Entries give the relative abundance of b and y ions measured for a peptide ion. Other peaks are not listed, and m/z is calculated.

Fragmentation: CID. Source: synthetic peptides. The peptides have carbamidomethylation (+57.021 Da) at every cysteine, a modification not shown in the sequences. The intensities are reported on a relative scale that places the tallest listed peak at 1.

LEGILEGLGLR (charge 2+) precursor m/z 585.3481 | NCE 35
[175.119,0.02] <y1>
[243.134,0.22] <b2>
[288.203,0.03] <y2>
[300.155,0.16] <b3>
[345.224,0.24] <y3>
[379.232,0.02] <y7++>
[413.239,0.25] <b4>
[458.309,0.05] <y4>
[464.285,0.03] <y9++>
[515.330,0.45] <y5>
[526.324,0.15] <b5>
[528.806,0.05] <y10++>
[644.373,0.43] <y6>
[655.366,0.17] <b6>
[712.388,0.05] <b7>
[757.457,1.00] <y7>
[825.472,0.16] <b8>
[870.541,0.05] <y8>
[882.493,0.04] <b9>
[927.562,0.67] <y9>
[995.577,0.07] <b10>
[1056.605,0.01] <y10>

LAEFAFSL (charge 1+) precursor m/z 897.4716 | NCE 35
[366.202,0.04] <y3>
[437.239,0.04] <y4>
[461.239,0.12] <b4>
[532.277,0.44] <b5>
[584.308,0.15] <y5>
[679.345,1.00] <b6>
[713.350,0.10] <y6>
[766.377,0.71] <b7>
[784.388,0.14] <y7>

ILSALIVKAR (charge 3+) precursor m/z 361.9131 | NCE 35
[227.175,0.40] <b2>
[350.247,0.04] <y6++>
[385.245,0.03] <b4>
[429.282,0.85] <y8++>
[473.319,0.03] <y4>
[485.824,1.00] <y9++>
[586.404,0.01] <y5>